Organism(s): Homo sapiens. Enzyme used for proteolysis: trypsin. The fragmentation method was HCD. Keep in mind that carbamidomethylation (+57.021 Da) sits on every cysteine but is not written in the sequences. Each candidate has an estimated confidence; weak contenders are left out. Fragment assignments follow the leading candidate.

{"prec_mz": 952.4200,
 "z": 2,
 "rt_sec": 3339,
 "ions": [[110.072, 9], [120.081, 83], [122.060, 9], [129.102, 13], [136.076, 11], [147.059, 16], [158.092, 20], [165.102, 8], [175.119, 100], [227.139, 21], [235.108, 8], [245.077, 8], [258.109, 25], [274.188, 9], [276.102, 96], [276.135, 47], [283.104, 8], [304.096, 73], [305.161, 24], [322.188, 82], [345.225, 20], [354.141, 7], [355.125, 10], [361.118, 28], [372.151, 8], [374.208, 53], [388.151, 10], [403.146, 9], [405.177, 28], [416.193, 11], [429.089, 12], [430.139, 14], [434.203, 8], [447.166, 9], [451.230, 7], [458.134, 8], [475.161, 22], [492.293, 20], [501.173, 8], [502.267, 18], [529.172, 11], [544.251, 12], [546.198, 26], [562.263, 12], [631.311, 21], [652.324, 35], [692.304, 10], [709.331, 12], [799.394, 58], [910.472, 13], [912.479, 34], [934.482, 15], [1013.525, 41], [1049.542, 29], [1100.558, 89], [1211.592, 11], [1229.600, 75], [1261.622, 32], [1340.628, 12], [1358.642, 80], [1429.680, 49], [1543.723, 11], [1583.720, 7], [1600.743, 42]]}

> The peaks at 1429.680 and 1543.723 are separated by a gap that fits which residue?
The gap equals 114.043 and corresponds to asparagine (N), which has a residue mass of 114.043.

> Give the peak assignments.
y1 (175.119); a2 (276.102); y9 (1100.558); Imm-F (120.081); y11 (1358.642); y10 (1229.600); b2 (304.096); y6 (799.394); y12 (1429.680); y14 (1600.743); y8 (1013.525); y5 (652.324); y7 (912.479); b3 (361.118); b5 (546.198); b4 (475.161); y4 (492.293); y1-NH3 (158.092); y3 (345.225); a1 (147.059); y11-H2O (1340.628); y10-H2O (1211.592); y13 (1543.723); b5-NH3 (529.172); a4 (447.166); y2 (274.188); b4-NH3 (458.134); internal EGNA (372.151); y14-NH3 (1583.720)

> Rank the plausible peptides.
#1 [Carbamyl]-MEGNAEESTLFCFAVR (0.99)